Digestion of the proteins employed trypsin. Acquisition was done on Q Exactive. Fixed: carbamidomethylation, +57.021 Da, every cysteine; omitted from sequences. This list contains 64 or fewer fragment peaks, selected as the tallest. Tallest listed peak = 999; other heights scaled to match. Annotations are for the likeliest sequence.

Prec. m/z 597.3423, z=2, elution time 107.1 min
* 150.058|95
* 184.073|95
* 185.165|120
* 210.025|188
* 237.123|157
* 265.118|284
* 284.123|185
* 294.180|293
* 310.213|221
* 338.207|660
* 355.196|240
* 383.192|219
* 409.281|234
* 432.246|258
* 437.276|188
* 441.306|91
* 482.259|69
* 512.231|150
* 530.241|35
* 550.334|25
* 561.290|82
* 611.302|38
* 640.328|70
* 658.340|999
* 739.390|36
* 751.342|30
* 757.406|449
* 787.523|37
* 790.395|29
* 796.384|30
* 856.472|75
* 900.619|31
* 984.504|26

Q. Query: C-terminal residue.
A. Lysine (K).

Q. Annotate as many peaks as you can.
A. y4+ = 432.246, y5+ = 561.290, y6+ = 658.340, y7+ = 757.406, y8+ = 856.472, b3+ = 338.207, b4+ = 437.276, y6-H2O+ = 640.328, y7-H2O+ = 739.390, a3+ = 310.213, a4+ = 409.281, int(PEG) = 284.123, int(VPEG) = 383.192, int(PEGVE) = 512.231

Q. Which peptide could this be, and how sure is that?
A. (-17.03)-QLLVVPEGVEK
Estimated confidence: high, 99%

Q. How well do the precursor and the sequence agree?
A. The theoretical value, m/z 597.3424, yields a relative error of -0.2 ppm.

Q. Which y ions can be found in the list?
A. y4, y5, y6, y7 and y8.

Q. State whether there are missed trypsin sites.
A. No missed sites.